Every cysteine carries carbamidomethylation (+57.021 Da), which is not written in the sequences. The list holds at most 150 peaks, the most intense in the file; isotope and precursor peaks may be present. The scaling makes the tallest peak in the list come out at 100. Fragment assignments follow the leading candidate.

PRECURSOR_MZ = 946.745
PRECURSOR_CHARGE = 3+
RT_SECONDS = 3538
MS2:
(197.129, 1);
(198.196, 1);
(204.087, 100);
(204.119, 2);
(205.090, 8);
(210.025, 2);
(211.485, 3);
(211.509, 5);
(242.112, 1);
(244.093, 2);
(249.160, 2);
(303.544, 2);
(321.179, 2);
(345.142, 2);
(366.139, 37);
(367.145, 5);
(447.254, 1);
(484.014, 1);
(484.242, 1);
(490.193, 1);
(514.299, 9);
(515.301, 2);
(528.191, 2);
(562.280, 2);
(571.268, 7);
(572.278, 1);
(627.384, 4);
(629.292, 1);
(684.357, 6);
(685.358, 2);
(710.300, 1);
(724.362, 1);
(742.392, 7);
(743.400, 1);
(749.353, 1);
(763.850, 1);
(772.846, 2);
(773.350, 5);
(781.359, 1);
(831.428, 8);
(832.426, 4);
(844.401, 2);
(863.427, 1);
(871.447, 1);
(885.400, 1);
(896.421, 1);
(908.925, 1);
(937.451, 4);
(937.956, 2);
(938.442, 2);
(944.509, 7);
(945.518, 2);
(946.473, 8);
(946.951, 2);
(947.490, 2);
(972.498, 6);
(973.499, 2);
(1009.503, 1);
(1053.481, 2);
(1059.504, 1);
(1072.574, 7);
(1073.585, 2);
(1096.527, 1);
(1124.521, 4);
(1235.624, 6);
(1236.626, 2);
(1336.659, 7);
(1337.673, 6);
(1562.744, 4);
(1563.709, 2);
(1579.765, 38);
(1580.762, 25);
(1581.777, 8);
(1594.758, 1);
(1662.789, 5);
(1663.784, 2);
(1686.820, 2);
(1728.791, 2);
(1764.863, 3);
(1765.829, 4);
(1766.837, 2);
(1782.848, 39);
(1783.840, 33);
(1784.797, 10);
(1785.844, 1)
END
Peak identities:
321.179: y_3
484.242: y_4
571.268: y_5
684.357: y_6
831.428: y_7
944.509: y_8
1072.574: y_9
1235.624: y_10
1336.659: y_11
244.093: b_2
345.142: b_3
749.353: b_6
896.421: b_7
1009.503: b_8
1096.527: b_9
724.362: y_12-H2O++
490.193: b_4-H2O
204.087: oxonium HexNAc
366.139: oxonium HexHexNAc
528.191: oxonium Hex2HexNAc
1579.765: Y0
1782.848: Y1
205.090: oxonium HexNAc isotope
367.145: oxonium HexHexNAc isotope
685.358: y_6 isotope
832.426: y_7 isotope
945.518: y_8 isotope
1073.585: y_9 isotope
1236.626: y_10 isotope
1337.673: y_11 isotope
1580.762: Y0 isotope
1581.777: Y0 2nd isotope
1783.840: Y1 isotope
Proposed peptide: N[+1257.4494]ETYQLFLSYSSK isolated at M+1
Assignment confidence: probable
Mods: an N-glycan of composition HexNAc3Hex4 on N1
Chemical formula: C120H185N19O59
Backbone bonds with an ion: 9 of 12
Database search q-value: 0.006
From protein: Complement component C9 (C9, P02748)
Protein's organism: Homo sapiens
Precursor neutral mass: 2837.213 Da (M+1 peak)
Residues whose order the peaks leave open: N1-E2, S11-K13

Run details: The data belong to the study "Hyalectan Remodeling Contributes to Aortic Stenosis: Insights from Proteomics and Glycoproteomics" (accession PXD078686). Material from Homo sapiens was analysed. Recorded for this sample: material: aortic valve leaflet; extract: 4 M guanidine hydrochloride extract (core matrisome), deglycosylated. Peptides were produced with trypsin as the protease. Fragmentation was carried out by HCD, with Q Exactive HF as the instrument.